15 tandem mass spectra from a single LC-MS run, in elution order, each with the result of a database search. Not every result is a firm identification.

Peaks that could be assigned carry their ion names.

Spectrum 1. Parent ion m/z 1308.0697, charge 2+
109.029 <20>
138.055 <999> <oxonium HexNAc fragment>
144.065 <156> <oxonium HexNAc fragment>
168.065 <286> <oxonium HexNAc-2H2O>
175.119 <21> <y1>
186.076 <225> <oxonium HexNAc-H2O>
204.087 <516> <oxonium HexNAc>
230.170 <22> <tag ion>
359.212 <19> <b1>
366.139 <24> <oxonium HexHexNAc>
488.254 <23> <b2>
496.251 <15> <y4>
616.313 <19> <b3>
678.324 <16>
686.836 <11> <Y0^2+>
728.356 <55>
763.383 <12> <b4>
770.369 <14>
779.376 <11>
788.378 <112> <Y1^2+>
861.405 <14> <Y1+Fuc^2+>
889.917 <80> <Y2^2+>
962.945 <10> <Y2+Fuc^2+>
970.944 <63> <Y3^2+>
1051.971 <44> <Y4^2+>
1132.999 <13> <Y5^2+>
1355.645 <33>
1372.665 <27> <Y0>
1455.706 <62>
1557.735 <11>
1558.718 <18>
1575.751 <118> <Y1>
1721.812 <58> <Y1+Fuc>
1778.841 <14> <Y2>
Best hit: (tmt)-EEQFN(HexNAc3Hex3Fuc1)GTYR with an M+1 precursor
Probability correct: 0.90
Modifications: a TMT 6/10/11-plex tag on the N-terminus and an N-glycan of composition HexNAc3Hex3Fuc1 on N5; Calculated mass: 2613.1167 Da; Order not fixed by the main ion series: G6-Y8

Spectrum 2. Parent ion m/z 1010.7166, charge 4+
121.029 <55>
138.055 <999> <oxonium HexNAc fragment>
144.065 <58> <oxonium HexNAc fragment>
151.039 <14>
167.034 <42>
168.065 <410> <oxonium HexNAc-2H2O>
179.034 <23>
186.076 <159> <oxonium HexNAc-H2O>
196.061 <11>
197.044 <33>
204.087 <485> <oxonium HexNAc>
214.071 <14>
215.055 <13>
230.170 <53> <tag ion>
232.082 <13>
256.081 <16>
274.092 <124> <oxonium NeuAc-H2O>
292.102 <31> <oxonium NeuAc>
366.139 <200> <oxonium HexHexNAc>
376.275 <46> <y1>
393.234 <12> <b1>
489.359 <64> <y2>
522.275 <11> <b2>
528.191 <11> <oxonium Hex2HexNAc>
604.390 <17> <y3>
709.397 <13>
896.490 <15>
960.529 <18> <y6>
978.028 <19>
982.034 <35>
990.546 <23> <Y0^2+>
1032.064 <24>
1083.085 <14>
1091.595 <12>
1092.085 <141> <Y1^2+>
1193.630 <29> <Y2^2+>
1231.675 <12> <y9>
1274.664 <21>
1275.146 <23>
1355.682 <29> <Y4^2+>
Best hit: (tmt)-YENLSAINNQDIK(tmt), glycosylated (about 2060 Da of glycan, composition uncertain)
Probability correct: 0.90

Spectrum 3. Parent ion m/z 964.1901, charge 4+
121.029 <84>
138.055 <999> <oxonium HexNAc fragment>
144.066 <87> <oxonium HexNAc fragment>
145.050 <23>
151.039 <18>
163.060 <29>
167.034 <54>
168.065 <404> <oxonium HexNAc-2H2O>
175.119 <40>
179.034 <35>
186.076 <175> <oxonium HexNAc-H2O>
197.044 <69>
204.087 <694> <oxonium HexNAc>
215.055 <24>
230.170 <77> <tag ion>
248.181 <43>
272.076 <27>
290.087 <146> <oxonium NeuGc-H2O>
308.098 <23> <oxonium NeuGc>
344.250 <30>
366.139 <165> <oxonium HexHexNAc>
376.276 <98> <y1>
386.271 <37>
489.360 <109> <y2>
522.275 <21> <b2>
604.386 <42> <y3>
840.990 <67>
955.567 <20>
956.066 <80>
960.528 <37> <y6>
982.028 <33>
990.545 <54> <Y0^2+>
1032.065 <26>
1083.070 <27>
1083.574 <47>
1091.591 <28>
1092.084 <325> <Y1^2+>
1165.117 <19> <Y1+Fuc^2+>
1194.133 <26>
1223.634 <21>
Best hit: (tmt)-YEN(HexNAc3Hex5Fuc1NeuGc1)LSAINNQDIK(tmt) with an M+1 precursor
Probability correct: 0.90
Modifications: a TMT 6/10/11-plex tag on the N-terminus, an N-glycan of composition HexNAc3Hex5Fuc1NeuGc1 on N3 and a TMT 6/10/11-plex tag on K13; Calculated mass: 3851.7234 Da; Order not fixed by the main ion series: Y1-E2, N3-I7, N8-Q10

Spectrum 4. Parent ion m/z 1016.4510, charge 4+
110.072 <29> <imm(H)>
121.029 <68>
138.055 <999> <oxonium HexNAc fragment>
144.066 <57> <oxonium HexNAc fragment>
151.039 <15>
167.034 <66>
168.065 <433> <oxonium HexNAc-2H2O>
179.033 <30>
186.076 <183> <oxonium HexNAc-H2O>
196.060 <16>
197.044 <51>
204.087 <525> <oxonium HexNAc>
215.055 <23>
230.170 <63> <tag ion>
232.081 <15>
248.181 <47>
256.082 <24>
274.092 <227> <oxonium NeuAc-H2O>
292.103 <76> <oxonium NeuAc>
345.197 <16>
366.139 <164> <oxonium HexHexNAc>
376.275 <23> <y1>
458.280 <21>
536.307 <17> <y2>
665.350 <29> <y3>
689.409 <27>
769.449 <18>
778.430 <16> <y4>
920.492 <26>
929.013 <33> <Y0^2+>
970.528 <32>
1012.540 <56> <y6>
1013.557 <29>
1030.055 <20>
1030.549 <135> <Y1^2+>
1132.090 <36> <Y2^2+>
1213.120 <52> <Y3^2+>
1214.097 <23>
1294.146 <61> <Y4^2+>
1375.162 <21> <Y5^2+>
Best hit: (tmt)-N(HexNAc4Hex5NeuAc2)LTWTPHIEC(cam)K(tmt) with an M+1 precursor
Probability correct: 0.90
Modifications: a TMT 6/10/11-plex tag on the N-terminus, an N-glycan of composition HexNAc4Hex5NeuAc2 on N1, carbamidomethylation on C10 and a TMT 6/10/11-plex tag on K11; Calculated mass: 4060.7745 Da; Order not fixed by the main ion series: N1-T5, P6-H7

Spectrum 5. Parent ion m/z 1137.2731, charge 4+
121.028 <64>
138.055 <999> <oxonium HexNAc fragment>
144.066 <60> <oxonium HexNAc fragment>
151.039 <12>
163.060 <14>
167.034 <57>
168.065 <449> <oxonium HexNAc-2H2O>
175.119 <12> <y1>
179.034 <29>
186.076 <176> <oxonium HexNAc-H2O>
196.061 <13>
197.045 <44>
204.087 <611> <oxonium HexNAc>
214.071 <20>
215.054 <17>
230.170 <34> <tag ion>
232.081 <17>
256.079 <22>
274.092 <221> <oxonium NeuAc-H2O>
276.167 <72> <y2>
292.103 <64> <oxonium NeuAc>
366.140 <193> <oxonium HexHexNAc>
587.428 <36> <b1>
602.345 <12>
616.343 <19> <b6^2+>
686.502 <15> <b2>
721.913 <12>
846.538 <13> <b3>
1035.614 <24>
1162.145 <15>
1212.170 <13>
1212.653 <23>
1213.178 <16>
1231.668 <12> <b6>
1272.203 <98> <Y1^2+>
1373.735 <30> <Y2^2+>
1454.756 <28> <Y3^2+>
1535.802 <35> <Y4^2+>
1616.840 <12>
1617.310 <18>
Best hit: (tmt)-K(tmt)VC(cam)PQC(cam)PLLAPLN(HexNAc4Hex5NeuAc2)DTR with an M+1 precursor
Probability correct: 0.90
Modifications: a TMT 6/10/11-plex tag on the N-terminus, a TMT 6/10/11-plex tag on K1, carbamidomethylation on C3, carbamidomethylation on C6 and an N-glycan of composition HexNAc4Hex5NeuAc2 on N13; Calculated mass: 4544.0584 Da; Protein: Alpha-2-HS-glycoprotein (AHSG, A0A8C0P2U0); Residues: 144-159; Order not fixed by the main ion series: P4-C6, P7-D14

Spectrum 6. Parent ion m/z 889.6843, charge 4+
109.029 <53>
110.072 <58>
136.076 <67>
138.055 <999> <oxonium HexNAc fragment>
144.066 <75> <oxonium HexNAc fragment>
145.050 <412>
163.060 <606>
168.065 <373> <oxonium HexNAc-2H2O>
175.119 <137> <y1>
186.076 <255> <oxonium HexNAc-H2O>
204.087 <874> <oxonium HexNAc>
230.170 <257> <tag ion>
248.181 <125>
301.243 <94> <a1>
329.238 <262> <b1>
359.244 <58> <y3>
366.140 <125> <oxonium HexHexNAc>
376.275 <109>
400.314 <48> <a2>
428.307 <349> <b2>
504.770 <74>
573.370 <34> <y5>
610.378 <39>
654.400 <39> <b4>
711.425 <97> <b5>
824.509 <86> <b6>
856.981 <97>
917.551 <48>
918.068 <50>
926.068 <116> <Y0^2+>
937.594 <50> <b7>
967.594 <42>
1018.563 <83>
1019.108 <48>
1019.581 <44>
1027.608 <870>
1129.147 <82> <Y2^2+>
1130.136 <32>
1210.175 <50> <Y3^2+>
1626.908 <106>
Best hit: (tmt)-VVPEGILVN(HexNAc2Hex8)QTLAIR with an M+2 precursor
Probability correct: 0.90
Modifications: a TMT 6/10/11-plex tag on the N-terminus and an N-glycan of composition HexNAc2Hex8 on N9; Calculated mass: 3552.7006 Da; Protein: Complement C3 (C3, A0A8C0NYP3); Residues: 981-995; Order not fixed by the main ion series: P3-E4, V8-Q10, T11-L12, A13-I14

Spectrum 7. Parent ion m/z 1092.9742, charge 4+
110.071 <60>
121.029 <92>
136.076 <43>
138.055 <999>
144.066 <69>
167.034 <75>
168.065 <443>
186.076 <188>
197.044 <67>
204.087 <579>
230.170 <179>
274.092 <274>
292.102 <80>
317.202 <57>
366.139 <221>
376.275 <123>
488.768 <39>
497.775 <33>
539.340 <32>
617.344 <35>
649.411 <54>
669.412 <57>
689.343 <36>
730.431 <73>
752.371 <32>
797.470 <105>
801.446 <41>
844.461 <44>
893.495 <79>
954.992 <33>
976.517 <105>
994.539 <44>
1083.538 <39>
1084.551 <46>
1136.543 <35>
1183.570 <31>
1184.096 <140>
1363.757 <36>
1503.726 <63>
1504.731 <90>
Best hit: not identified

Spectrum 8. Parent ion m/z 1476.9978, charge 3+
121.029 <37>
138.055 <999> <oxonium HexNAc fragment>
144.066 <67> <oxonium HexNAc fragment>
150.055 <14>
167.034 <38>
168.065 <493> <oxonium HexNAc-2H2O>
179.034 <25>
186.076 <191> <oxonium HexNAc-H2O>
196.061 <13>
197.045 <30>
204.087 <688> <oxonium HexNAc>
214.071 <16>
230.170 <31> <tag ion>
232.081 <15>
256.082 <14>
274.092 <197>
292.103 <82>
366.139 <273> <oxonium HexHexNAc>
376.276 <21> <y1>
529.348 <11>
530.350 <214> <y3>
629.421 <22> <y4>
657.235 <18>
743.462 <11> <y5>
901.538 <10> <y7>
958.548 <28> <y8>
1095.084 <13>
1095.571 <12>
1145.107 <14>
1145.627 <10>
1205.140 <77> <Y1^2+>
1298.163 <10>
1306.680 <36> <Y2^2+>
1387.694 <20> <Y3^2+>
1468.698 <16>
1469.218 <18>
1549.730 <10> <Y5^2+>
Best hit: (tmt)-NSSLC(cam)ALC(cam)IGSANVPGK(tmt) plus an N-glycan near 2223 Da; its composition is open
Probability correct: 0.90

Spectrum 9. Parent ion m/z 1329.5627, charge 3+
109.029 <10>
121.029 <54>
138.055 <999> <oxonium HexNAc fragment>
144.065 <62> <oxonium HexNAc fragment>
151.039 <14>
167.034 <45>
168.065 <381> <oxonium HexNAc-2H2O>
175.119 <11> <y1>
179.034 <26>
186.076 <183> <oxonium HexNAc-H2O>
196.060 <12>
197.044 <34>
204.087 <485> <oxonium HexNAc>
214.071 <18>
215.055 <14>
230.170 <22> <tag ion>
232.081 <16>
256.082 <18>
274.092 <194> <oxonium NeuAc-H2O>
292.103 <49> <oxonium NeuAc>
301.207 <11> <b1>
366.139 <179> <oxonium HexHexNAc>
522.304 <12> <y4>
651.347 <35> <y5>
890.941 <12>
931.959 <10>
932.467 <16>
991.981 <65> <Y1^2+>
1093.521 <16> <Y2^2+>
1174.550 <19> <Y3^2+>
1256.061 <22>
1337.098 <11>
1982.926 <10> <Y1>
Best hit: (tmt)-ASYYN(HexNAc4Hex5NeuAc2)VSDEISFR with an M+2 precursor
Probability correct: 0.90
Modifications: a TMT 6/10/11-plex tag on the N-terminus and an N-glycan of composition HexNAc4Hex5NeuAc2 on N5; Calculated mass: 3983.6403 Da; Protein: Complement factor B (CFB, A0A8C0RS56); Residues: 148-160; Order not fixed by the main ion series: S2-D8, I10-F12

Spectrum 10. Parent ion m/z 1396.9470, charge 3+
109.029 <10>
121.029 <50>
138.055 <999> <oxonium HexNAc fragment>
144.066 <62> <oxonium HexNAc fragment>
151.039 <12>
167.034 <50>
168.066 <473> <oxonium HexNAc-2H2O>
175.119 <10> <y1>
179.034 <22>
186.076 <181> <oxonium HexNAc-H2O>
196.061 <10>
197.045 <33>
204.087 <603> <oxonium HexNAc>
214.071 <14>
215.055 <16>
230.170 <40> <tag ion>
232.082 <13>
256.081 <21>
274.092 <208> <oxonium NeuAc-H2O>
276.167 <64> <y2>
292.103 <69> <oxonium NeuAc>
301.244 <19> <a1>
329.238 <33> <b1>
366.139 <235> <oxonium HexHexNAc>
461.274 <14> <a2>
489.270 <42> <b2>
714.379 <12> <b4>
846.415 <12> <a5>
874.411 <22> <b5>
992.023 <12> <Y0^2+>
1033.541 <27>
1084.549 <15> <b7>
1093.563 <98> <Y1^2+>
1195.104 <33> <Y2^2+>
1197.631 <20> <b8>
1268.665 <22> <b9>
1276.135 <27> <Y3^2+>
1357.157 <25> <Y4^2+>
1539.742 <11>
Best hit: (tmt)-VC(cam)PQC(cam)PLLAPLN(HexNAc4Hex5NeuAc2)DTR with an M+1 precursor
Probability correct: 0.90
Modifications: a TMT 6/10/11-plex tag on the N-terminus, carbamidomethylation on C2, carbamidomethylation on C5 and an N-glycan of composition HexNAc4Hex5NeuAc2 on N12; Calculated mass: 4186.8005 Da; Protein: Alpha-2-HS-glycoprotein (AHSG, A0A8C0P2U0); Residues: 145-159; Order not fixed by the main ion series: P3-Q4, P6-L7, P10-D13

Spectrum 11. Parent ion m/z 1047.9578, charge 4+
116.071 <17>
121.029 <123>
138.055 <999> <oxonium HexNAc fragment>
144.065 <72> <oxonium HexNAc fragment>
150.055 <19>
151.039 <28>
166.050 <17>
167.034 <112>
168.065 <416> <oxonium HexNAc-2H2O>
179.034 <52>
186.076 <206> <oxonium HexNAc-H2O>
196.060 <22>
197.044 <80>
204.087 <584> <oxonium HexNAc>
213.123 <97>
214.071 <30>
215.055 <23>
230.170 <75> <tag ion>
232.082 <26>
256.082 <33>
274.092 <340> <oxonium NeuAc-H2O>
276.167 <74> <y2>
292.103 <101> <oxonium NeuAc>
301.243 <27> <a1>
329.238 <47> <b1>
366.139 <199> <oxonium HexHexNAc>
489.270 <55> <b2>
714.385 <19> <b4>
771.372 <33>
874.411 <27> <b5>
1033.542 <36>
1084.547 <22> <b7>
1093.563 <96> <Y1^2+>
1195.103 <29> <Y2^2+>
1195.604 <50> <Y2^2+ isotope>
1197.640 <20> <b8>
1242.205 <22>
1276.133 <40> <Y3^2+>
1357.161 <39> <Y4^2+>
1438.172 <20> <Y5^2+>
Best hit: (tmt)-VC(cam)PQC(cam)PLLAPLN(HexNAc4Hex5NeuAc2)DTR with an M+1 precursor
Probability correct: 0.90
Modifications: a TMT 6/10/11-plex tag on the N-terminus, carbamidomethylation on C2, carbamidomethylation on C5 and an N-glycan of composition HexNAc4Hex5NeuAc2 on N12; Calculated mass: 4186.8005 Da; Protein: Alpha-2-HS-glycoprotein (AHSG, A0A8C0P2U0); Residues: 145-159; Order not fixed by the main ion series: P3-Q4, P6-L7, A9-D13, T14-R15

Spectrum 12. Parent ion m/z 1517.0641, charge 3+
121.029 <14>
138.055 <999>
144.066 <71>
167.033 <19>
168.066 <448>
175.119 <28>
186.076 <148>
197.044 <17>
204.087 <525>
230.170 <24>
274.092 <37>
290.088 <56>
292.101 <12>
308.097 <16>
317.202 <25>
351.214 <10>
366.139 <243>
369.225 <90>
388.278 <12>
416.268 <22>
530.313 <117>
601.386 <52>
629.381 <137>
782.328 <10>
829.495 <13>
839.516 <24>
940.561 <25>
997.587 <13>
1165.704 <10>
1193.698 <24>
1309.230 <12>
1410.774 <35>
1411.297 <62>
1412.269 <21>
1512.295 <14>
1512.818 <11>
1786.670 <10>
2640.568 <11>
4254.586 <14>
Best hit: no reliable match

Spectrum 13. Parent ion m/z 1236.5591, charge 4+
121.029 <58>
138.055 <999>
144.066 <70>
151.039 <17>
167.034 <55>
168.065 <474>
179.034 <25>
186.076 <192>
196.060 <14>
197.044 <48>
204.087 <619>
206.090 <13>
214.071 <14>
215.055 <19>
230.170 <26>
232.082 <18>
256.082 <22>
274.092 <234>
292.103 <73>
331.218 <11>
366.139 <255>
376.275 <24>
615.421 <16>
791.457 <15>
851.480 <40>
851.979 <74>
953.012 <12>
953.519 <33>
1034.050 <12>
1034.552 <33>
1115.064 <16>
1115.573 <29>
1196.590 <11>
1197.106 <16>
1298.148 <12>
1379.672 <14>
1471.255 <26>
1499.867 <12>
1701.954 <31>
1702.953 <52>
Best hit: no reliable match

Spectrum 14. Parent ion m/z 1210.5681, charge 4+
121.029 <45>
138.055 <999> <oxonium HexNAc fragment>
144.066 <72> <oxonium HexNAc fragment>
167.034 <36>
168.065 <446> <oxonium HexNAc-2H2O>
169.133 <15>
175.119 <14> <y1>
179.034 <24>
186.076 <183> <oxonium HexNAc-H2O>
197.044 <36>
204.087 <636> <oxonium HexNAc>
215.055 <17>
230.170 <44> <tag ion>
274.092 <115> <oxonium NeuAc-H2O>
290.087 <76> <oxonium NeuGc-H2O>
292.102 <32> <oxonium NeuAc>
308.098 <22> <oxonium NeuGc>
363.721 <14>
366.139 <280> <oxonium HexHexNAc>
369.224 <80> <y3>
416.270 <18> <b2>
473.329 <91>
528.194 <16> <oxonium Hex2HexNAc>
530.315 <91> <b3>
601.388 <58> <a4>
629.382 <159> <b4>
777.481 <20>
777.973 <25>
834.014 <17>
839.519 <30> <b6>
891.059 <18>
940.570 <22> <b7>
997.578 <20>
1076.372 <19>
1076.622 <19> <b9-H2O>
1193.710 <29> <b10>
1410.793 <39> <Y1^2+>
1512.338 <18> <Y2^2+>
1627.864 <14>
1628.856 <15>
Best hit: (tmt)-SVNVPITGPVPTSPN(HexNAc4Hex5NeuAc1NeuGc1)VTVFIPPR with an M+1 precursor
Probability correct: 0.90
Modifications: a TMT 6/10/11-plex tag on the N-terminus and an N-glycan of composition HexNAc4Hex5NeuAc1NeuGc1 on N15; Calculated mass: 4837.2516 Da; Order not fixed by the main ion series: S1-V2, P5-I6, G8-V10, P11-I20

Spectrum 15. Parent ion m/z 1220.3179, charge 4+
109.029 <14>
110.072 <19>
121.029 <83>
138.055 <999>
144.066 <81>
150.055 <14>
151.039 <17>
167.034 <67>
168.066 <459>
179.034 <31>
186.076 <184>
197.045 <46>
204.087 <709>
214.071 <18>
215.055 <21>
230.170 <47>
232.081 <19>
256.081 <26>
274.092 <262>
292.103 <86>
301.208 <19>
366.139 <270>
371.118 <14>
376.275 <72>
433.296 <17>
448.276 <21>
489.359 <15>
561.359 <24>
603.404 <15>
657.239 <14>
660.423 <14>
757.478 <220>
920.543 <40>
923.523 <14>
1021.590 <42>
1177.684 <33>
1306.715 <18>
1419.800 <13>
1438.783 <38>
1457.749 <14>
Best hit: no confident match

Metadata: The biological material was derived from Canis lupus familiaris. Protease for the digest: trypsin. The instrument used was Q Exactive Plus.